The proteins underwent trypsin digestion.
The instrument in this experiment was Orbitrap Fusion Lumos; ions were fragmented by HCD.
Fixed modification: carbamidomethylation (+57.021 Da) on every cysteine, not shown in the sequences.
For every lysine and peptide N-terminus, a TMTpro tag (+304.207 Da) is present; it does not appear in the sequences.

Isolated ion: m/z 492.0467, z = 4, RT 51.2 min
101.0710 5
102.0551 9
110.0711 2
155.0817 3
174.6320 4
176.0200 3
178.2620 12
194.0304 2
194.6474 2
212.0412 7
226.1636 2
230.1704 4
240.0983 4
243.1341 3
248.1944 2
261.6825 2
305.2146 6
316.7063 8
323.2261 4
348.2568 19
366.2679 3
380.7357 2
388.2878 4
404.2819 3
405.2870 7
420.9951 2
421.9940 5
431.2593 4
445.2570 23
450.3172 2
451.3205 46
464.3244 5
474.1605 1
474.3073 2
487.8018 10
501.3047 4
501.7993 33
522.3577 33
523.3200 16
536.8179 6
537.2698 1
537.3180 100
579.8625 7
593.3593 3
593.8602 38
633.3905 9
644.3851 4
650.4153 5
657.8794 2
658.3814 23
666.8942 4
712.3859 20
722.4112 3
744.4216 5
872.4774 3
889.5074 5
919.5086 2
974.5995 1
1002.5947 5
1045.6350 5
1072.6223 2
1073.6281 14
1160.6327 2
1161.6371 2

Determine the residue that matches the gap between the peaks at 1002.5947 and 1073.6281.
Gap: 71.0334 | Match: alanine (A) | Residue mass: 71.0371

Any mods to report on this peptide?
No, nothing to report.

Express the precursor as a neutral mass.
Computed: 1964.158 Da. Method: (m/z − 1.00728) × 4.

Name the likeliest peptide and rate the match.
RVAEELALEQAK
Confidence in the match: 99%

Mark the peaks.
101.0710 → Imm-Q
102.0551 → Imm-E
226.1636 → y1^2
243.1341 → internal EL
261.6825 → y2^2
305.2146 → tag ion
380.7357 → b4^2
445.2570 → b5^2
451.3205 → y1
501.7993 → b6^2
522.3577 → y2
537.3180 → b7^2
593.8602 → b8^2
633.3905 → y3-NH3
650.4153 → y3
658.3814 → b9^2
722.4112 → b10^2
744.4216 → y11-NH3^2
872.4774 → b5-NH3
889.5074 → b5
974.5995 → a6
1002.5947 → b6
1045.6350 → a7
1073.6281 → b7

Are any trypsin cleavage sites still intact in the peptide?
n = 1; after R1.

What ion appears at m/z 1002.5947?
m/z 1002.5947, ion b6, the first 6 residues (RVAEEL), charge 1+.